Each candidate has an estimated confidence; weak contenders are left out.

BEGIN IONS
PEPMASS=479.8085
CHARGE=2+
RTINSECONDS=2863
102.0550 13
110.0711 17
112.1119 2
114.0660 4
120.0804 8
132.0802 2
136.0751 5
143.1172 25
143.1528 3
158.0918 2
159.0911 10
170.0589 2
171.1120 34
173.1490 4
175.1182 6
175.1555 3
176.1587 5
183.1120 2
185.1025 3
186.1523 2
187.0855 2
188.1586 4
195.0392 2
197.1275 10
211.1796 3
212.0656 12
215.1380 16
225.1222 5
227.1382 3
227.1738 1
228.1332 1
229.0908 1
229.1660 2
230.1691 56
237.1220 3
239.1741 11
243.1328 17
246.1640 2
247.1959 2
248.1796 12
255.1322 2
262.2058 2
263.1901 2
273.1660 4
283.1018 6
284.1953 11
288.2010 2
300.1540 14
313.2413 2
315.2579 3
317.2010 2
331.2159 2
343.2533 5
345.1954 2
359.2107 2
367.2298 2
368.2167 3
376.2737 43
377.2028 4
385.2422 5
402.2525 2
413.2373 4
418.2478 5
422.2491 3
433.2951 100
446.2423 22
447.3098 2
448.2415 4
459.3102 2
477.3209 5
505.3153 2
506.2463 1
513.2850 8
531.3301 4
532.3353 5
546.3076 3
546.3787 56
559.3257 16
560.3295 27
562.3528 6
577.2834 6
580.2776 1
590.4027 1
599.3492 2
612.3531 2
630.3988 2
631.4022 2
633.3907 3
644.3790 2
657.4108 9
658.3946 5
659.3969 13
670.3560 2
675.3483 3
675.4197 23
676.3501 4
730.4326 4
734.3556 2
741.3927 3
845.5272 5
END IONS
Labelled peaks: y1 at 376.2737, y2 at 433.2951, y3 at 546.3787, y4 at 675.4197, y6 at 845.5272, b2 at 171.1120, b3 at 284.1953, b4 at 413.2373, y4-H2O at 657.4108, y4-NH3 at 658.3946, a2 at 143.1172, a4 at 385.2422, int(GLE) at 300.1540, E immonium at 102.0550, intact tag at 230.1691
Peptide matches:
* LGLELGK(tmt) (prob. 95%)
Mass error: -3.9 ppm; Cleavages seen: 6 of 6; Residues whose order the peaks leave open: none

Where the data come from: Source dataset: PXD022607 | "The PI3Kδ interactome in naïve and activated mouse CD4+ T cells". The sample was taken from Mus musculus. Proteins were proteolysed with trypsin. Spectra were acquired by HCD fragmentation; the instrument was Q Exactive Plus.